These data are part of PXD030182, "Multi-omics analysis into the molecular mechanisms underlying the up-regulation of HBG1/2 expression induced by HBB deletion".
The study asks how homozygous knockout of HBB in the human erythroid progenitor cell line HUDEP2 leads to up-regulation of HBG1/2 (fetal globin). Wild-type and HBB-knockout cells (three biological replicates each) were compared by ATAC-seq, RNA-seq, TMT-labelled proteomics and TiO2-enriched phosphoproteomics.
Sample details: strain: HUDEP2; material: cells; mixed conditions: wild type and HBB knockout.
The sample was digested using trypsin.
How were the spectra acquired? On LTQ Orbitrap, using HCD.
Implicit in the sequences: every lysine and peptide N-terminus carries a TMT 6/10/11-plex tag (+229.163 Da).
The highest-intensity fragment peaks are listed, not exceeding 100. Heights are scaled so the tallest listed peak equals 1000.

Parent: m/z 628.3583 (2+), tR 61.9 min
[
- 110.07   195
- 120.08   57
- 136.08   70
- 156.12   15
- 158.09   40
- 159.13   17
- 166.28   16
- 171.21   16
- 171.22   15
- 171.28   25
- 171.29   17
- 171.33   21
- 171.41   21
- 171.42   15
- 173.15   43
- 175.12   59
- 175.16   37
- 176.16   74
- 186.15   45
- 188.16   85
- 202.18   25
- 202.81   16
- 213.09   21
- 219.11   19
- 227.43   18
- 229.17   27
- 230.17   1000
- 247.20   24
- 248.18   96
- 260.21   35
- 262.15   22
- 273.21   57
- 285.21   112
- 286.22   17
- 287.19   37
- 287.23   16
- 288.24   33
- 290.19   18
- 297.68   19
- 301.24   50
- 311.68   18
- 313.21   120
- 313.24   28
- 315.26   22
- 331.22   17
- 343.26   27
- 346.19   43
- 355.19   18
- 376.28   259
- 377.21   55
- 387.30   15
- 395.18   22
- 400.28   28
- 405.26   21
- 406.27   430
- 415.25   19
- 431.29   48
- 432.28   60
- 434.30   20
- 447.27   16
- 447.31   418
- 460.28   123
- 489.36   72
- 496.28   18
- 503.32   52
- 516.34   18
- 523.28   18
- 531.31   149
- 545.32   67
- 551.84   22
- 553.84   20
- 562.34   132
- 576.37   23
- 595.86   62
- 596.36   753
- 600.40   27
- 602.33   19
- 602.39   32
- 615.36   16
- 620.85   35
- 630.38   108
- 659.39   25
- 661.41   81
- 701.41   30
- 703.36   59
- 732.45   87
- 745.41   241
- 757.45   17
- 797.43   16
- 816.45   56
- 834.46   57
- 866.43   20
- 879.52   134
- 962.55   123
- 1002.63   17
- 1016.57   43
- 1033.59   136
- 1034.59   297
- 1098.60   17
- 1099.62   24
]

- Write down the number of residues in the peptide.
  Residue count: 7.

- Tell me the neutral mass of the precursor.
  By the relation M = (m/z − 1.00728) × 2, M is 1254.702 Da.

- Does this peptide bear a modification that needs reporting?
  Reportable modification: yes; oxidation on M1.

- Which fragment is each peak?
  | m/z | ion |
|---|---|
| 376.28 | y1 |
| 447.31 | y2 |
| 562.34 | y3 |
| 661.41 | y4 |
| 732.45 | y5 |
| 879.52 | y6 |
| 377.21 | b1 |
| 460.28 | b2-CH4SO |
| 531.31 | b3-CH4SO |
| 630.38 | b4-CH4SO |
| 745.41 | b5-CH4SO |
| 816.45 | b6-CH4SO |
| 496.28 | a2 |
| 596.36 | precursor-CH4SO(2+) |
| 120.08 | Imm-F |
| 230.17 | intact tag |

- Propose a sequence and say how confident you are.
  M(ox)FAVDAK [99%]

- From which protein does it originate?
  Elongation factor-like GTPase 1 (EFL1, Q7Z2Z2), residues 417 to 423.

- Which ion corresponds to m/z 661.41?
  The ion y4 gives the peak at m/z 661.41; it corresponds to the last 4 residues (VDAK), charge 1+.

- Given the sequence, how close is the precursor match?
  Since the calculated m/z is 628.3597, the error works out to -2.2 ppm.